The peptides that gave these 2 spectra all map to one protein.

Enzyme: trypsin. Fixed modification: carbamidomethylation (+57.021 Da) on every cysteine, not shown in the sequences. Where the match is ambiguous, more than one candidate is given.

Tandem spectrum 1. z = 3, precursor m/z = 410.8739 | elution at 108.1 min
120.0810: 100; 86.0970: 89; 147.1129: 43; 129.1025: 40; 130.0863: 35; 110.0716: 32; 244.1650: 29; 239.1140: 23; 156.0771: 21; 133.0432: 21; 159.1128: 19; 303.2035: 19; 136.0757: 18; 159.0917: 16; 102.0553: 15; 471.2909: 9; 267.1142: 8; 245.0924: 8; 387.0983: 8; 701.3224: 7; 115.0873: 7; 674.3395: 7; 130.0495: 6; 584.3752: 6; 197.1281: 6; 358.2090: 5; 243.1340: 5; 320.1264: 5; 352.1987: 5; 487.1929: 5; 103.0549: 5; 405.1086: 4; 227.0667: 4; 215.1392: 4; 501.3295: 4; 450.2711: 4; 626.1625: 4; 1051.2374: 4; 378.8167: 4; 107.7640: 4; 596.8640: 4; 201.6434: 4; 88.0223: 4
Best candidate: EDCLEIINPK
Match probability: 99%
Labelled peaks: immonium L/I (86.0970); a1 (102.0553); y1-H2O (129.1025); y1-NH3 (130.0863); immonium C(cam) (133.0432); y1 (147.1129); b2-H2O (227.0667); y2 (244.1650); y3 (358.2090); b3-H2O (387.0983); b3 (405.1086); y4 (471.2909); y5 (584.3752)
Probable co-eluting peptide: THIGQHQEFDFGVK, 4+, precursor 411.45. Ions: b2 (239.1140); y3 (303.2035); b3 (352.1987); y4 (450.2711); b6 (674.3395)

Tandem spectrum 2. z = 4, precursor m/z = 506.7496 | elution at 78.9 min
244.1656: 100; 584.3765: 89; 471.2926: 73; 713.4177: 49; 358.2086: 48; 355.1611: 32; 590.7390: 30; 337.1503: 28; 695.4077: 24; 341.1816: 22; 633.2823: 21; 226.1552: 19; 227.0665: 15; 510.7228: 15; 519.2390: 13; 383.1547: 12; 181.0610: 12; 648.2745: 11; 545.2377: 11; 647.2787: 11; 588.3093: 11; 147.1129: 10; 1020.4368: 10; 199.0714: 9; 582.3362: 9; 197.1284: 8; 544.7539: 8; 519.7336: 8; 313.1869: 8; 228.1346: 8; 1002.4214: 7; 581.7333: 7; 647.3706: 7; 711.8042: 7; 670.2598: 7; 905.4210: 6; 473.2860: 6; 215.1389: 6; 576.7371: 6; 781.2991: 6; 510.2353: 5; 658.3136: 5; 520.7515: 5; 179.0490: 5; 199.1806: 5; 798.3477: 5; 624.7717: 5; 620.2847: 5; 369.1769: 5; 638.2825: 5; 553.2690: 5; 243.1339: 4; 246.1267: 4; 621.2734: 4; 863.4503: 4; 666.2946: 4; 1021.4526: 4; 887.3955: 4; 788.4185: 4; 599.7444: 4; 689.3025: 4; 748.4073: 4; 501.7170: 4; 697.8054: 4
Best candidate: EDGVQHKEDCLEIINPK
Match probability: 99%
Labelled peaks: y1 (147.1129); internal LE-CO (215.1389); y2-H2O (226.1552); b2-H2O (227.0665); internal VQ (228.1346); internal LE (243.1339); y2 (244.1656); y3-NH3 (341.1816); y3 (358.2086); b4-H2O (383.1547); y4 (471.2926); b9-H2O++ (510.7228); b9++ (519.7336); y5 (584.3765); b10-H2O++ (590.7390); b10++ (599.7444); b11-H2O++ (647.2787); b6-H2O (648.2745); y6-H2O (695.4077); b12-H2O++ (711.8042); y6 (713.4177); b9-H2O (1020.4368)

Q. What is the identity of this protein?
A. Peptide deformylase (def, P56419, Helicobacter pylori).

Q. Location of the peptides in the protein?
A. EDGVQHKEDCLEIINPK (66-82), EDCLEIINPK (73-82).

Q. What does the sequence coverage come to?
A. 10% (17 of 174 residues).